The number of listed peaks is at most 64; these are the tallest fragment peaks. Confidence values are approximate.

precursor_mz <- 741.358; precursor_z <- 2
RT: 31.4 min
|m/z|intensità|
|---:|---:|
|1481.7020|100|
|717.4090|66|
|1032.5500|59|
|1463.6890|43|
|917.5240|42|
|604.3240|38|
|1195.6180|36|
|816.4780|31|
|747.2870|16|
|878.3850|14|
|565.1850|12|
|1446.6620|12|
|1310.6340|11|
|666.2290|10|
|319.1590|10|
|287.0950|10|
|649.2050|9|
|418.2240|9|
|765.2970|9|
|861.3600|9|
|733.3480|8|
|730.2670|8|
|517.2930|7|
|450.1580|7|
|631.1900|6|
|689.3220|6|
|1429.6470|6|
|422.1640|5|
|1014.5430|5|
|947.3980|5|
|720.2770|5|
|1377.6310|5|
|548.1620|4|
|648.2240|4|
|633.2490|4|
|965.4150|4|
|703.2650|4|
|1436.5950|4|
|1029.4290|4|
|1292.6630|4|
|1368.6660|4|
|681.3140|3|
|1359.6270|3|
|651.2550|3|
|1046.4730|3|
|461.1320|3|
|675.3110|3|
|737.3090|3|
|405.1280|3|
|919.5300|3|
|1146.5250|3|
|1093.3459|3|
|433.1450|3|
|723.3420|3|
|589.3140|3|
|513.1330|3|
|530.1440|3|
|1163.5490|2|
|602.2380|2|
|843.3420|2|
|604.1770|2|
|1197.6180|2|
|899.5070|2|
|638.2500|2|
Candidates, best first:
1. NGDYDTVLSVVGDK (confidence 99%)
Modified residues: none
Share of listed intensity explained: 76%
Cleavages seen: 10 of 13
Protein's organism: Periconia digitata
Observed mass: 1480.701 Da
Ions assigned: 319.1590: y(3), 418.2240: y(4), 517.2930: y(5), 604.3240: y(6), 717.4090: y(7), 816.4780: y(8), 917.5240: y(9), 1032.5500: y(10), 1195.6180: y(11), 1310.6340: y(12), 287.0950: b(3), 450.1580: b(4), 565.1850: b(5), 666.2290: b(6), 765.2970: b(7), 878.3850: b(8), 965.4150: b(9), 1163.5490: b(11), 899.5070: y(9)-H2O, 1014.5430: y(10)-H2O, 548.1620: b(5)-NH3, 648.2240: b(6)-H2O, 649.2050: b(6)-NH3, 747.2870: b(7)-H2O, 861.3600: b(8)-NH3, 947.3980: b(9)-H2O, 1046.4730: b(10)-H2O, 1146.5250: b(11)-NH3, 422.1640: a(4), 737.3090: a(7), 1481.7020: precursor

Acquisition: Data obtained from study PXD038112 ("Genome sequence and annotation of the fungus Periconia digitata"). The sample was sourced from Periconia digitata. Sample conditions: strain: Y3 (CNCM I-4278); material: mycelium. Peptides were produced with trypsin as the protease. Tandem mass spectra were obtained on timsTOF Pro.